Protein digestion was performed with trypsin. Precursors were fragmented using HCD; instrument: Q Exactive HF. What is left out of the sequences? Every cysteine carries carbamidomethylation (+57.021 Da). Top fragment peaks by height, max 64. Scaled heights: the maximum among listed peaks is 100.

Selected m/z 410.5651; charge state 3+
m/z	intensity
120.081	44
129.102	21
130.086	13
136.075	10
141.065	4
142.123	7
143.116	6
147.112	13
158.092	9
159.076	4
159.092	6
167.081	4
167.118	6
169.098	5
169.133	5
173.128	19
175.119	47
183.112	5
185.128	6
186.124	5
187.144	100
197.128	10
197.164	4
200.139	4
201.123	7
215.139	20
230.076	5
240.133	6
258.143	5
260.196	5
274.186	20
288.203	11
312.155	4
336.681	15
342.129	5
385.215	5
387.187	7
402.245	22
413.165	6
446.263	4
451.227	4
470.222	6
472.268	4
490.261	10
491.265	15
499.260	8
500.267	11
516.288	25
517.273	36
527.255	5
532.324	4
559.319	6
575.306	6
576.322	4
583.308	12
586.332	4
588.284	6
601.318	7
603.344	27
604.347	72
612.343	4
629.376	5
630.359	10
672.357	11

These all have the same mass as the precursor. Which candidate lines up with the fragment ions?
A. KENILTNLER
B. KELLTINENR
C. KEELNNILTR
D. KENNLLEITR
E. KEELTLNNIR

KEELTLNNIR, option E. The counts of b and y ions that match are 2 for A, 2 for B, 4 for C, 2 for D and 9 for E.

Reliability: secure
Explained peaks:
| m/z | ion |
|---|---|
| 158.092 | y1-17 |
| 175.119 | y1 |
| 240.133 | b2-18 |
| 258.143 | b2 |
| 288.203 | y2 |
| 385.215 | y3-17 |
| 387.187 | b3 |
| 402.245 | y3 |
| 499.260 | y4-17 |
| 500.267 | b4 |
| 516.288 | y4 |
| 583.308 | b5-18 |
| 601.318 | b5 |
| 612.343 | y5-17 |
| 629.376 | y5 |